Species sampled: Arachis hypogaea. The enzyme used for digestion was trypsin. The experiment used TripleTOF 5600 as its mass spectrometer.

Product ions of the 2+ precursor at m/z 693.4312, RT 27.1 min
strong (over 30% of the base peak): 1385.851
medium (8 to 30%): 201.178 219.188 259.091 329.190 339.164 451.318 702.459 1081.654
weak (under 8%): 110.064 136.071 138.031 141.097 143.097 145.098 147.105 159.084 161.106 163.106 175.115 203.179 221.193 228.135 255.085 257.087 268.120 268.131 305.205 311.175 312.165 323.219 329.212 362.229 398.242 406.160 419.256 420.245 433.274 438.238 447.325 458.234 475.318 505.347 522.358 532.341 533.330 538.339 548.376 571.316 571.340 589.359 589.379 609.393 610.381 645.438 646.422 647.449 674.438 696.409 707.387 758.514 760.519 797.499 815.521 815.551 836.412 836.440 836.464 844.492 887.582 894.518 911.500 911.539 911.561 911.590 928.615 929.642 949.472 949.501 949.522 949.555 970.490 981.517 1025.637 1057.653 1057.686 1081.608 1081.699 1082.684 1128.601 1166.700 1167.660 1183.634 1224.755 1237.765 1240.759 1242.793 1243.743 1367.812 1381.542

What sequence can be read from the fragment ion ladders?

The neutral mass of the precursor (m/z 693.4312, 2+) is 1384.848 Da.

y series from the C-terminal end, starting value H2O + H+ (19.018):
y ion 329.190: +310.172 = a gap, left open
y ion 458.234: +129.044 = E
y ion 571.316: +113.082 = L/I
y ion 797.499: +226.183 = maybe L/I + L/I
y ion 911.539: +114.040 = N
MH+ exceeds the last y ion by 474.32, corresponding to possibly A + V, or G + L/I, after taking off the terminal +304.21 (order not shown)

In the b series, reading runs from the N-terminus and begins at a proton (1.007):
b1 362.229: +361.222 = G with the terminal +304.21
b2 475.318: +113.089 = L/I
b3 589.359: +114.041 = N
b4 702.459: +113.100 = L/I
b6 928.615: +226.156 = maybe L/I + L/I
b7 1057.653: +129.038 = E
Step from the final b ion to the whole peptide (MH+ - H2O): 310.19 = a gap, left open

Joining the ladders at b 702.459 and y 571.316: 113.09 = L/I

The steps fix (+304.21)-GLNLLLE[gap 310.172], where a mass stands for residues that they leave open. L is written for L/I.

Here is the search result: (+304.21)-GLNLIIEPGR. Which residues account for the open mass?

- PGR: calculated 310.175, observed 310.172
Calculated mass 1384.835 Da; observed 1384.848 Da.

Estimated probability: 99%
Fragment assignments:
y3 329.190
y4 458.234
y5 571.316
y7 797.499
y8 911.539
b1 362.229
b2 475.318
b3 589.359
b4 702.459
b5 815.521
b6 928.615
b7 1057.653
y3-NH3 312.165
y8-NH3 894.518
b3-H2O 571.340
b6-NH3 911.590
a2 447.325